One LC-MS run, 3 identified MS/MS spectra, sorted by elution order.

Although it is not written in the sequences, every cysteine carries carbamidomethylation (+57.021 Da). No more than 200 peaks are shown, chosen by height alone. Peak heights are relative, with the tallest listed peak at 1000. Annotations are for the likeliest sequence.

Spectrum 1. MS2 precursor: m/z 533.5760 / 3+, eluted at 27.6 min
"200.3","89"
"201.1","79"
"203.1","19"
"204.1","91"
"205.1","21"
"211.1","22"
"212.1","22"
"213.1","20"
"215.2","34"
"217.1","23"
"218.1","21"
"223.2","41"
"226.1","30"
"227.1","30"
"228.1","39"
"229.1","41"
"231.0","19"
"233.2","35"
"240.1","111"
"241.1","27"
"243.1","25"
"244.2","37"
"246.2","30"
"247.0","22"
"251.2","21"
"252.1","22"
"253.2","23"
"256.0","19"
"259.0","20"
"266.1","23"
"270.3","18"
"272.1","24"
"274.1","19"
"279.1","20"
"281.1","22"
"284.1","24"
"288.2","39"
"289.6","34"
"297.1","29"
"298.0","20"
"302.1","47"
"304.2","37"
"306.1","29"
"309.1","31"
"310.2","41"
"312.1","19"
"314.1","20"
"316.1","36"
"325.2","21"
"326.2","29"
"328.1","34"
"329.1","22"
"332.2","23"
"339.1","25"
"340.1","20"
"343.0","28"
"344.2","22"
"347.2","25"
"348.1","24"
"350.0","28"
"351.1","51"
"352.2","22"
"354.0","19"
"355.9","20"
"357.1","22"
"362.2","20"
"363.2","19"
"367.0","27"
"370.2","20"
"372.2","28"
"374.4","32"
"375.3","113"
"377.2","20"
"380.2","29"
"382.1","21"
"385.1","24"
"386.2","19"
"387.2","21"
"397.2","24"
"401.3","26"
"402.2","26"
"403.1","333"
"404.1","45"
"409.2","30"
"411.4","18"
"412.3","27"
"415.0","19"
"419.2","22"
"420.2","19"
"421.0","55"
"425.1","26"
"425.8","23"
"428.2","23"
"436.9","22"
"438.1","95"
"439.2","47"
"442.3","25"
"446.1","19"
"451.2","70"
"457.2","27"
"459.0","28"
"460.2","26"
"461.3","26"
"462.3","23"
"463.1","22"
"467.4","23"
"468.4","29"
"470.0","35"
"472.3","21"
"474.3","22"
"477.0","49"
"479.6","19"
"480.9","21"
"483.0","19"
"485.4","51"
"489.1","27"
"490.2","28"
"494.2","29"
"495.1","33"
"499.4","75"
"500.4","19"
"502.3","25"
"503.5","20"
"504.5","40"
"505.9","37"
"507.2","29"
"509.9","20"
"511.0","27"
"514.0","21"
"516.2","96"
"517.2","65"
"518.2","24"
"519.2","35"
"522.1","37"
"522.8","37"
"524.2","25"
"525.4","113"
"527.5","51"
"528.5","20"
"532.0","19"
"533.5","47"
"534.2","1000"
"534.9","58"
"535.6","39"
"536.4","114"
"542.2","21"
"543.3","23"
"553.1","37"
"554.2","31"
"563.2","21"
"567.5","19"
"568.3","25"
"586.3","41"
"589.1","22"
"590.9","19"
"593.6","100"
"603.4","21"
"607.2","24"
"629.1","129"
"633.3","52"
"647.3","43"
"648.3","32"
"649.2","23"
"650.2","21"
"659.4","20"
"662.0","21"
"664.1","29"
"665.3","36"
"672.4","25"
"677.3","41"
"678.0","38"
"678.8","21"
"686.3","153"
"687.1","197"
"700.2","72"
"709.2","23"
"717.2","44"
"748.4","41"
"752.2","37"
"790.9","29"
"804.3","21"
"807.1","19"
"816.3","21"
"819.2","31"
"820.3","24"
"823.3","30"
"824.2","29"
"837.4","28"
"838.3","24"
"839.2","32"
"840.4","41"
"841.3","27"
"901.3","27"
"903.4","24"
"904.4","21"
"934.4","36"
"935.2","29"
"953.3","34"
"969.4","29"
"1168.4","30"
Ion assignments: 204.1 is y2; 351.1 is y3; 438.1 is y4; 553.1 is y5; 840.4 is y7; 969.4 is y8; 485.4 is y8 2+; 593.6 is y10 2+; 629.1 is y11 2+; 686.3 is y12 2+; 228.1 is b2; 343.0 is b3; 380.2 is b7 2+; 841.3 is y7 isotope
First choice: NIDADTEMRDSFGK
Probability correct: 99%
Intensity explained: 11%
Species: Bacillus subtilis

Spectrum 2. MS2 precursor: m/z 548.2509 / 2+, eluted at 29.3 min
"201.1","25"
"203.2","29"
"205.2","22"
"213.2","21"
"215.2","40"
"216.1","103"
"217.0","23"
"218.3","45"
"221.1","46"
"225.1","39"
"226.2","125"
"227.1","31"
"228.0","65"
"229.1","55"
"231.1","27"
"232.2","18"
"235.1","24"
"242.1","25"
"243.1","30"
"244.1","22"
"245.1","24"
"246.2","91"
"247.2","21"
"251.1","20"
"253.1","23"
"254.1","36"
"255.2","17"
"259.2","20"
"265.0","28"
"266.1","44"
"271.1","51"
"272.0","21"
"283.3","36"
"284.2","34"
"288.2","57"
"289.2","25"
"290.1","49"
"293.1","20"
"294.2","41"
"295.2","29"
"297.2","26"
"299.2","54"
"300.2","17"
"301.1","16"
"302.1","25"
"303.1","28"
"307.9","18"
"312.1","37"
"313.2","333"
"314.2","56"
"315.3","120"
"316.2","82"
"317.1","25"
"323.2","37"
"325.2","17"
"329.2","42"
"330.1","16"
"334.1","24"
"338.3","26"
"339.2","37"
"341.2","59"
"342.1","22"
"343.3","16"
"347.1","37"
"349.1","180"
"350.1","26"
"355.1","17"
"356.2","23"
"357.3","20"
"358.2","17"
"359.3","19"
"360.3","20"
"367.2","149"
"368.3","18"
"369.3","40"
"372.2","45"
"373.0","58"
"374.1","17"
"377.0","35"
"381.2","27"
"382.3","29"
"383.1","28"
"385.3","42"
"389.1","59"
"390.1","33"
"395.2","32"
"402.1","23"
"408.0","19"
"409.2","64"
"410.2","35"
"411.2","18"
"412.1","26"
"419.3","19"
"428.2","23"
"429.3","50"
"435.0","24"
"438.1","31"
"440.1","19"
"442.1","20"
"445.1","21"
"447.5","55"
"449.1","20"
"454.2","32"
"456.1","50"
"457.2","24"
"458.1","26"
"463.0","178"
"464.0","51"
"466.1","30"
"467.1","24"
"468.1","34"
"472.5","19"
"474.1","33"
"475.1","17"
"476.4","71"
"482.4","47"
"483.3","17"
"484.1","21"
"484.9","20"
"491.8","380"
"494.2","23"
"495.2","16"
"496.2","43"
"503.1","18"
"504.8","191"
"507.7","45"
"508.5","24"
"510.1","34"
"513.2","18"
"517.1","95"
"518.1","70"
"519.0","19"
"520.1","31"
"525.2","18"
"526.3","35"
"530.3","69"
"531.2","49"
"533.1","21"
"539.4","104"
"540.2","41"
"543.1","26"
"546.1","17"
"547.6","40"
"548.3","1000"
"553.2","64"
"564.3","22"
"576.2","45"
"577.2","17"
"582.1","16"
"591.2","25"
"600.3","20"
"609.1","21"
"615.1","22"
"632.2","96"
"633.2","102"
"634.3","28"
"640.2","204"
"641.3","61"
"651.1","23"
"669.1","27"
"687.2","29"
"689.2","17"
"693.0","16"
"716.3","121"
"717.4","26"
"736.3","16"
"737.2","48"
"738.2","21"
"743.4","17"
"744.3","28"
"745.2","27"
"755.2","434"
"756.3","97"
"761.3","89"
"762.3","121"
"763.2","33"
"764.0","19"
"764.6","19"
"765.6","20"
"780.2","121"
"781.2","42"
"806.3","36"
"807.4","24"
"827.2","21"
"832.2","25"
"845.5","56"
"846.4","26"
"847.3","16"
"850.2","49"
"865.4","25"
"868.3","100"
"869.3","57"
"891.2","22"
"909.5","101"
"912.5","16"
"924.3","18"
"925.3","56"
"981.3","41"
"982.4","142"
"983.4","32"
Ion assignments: 218.3 is y2; 315.3 is y3; 429.3 is y4; 576.2 is y5; 780.2 is y7; 909.5 is y8; 288.2 is a2; 539.4 is precursor-H2O 2+; 577.2 is y5 isotope; 781.2 is y7 isotope
First choice: WEGM(ox)FNPAK
Probability correct: 90%
Intensity explained: 7%
Species: Bacillus subtilis

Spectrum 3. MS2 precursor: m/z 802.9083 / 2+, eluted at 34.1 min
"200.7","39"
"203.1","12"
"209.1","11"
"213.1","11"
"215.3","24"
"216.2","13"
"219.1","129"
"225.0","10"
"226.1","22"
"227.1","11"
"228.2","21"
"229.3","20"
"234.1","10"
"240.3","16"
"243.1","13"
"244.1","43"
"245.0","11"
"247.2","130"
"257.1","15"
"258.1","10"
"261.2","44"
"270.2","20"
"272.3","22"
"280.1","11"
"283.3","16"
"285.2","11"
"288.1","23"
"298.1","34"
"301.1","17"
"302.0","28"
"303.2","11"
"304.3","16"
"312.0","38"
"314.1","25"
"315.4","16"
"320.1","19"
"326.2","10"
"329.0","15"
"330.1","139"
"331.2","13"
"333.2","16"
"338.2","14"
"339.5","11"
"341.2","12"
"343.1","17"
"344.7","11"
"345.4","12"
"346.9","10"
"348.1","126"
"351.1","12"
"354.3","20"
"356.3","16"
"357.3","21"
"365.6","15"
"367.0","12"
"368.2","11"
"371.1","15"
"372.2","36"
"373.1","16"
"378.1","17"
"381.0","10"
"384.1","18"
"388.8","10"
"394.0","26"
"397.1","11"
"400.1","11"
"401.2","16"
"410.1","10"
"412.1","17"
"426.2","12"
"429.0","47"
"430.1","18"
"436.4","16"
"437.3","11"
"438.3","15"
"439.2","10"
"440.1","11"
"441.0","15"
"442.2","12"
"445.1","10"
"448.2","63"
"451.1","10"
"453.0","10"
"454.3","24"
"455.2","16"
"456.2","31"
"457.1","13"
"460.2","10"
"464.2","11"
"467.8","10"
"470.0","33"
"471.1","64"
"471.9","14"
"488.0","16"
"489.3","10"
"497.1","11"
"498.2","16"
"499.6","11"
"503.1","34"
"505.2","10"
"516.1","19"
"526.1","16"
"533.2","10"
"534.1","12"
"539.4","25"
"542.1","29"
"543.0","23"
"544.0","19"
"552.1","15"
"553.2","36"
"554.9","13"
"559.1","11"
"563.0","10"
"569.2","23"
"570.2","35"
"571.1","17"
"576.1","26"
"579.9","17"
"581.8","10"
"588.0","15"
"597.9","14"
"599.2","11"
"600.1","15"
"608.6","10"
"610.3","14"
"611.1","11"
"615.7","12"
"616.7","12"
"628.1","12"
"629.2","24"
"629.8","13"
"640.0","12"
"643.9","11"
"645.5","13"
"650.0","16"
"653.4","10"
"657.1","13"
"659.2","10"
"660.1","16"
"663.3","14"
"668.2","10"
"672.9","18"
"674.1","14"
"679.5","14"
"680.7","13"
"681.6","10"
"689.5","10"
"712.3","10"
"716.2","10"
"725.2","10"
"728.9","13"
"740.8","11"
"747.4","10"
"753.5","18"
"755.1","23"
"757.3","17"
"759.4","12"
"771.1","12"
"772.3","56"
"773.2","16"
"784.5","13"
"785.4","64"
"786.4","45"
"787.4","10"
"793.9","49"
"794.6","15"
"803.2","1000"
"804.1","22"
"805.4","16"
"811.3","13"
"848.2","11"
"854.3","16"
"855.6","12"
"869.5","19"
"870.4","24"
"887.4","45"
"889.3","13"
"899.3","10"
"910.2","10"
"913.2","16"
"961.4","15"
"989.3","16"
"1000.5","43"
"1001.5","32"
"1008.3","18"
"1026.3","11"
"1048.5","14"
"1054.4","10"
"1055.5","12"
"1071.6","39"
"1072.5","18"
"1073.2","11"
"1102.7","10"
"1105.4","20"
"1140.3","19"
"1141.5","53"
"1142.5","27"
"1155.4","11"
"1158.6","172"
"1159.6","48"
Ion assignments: 261.2 is y2; 503.1 is y4; 772.3 is y6; 887.4 is y7; 1000.5 is y8; 1071.6 is y9; 1158.6 is y10; 579.9 is y10 2+; 348.1 is b3; 534.1 is b5; 243.1 is y2-H2O; 244.1 is y2-NH3; 371.1 is y3-H2O; 870.4 is y7-NH3; 330.1 is b3-H2O; 516.1 is b5-H2O; 219.1 is a2; 320.1 is a3; 793.9 is precursor-H2O 2+; 773.2 is y6 isotope; 1001.5 is y8 isotope; 1072.5 is y9 isotope; 1159.6 is y10 isotope
First choice: DMTVSAIDRLNQNK
Probability correct: 99%
Intensity explained: 22%
Species: Bacillus subtilis

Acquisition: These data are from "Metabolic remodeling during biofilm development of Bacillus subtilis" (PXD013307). Derived from Bacillus subtilis subsp. subtilis NCIB 3610 = ATCC 6051 = DSM 10. Experimental condition: strain: NCIB 3610; material: pellicle biofilm cells; time: 32 h. The enzyme used for digestion was trypsin. Fragmentation technique: HCD. Fragment tolerance: 0.5 m/z.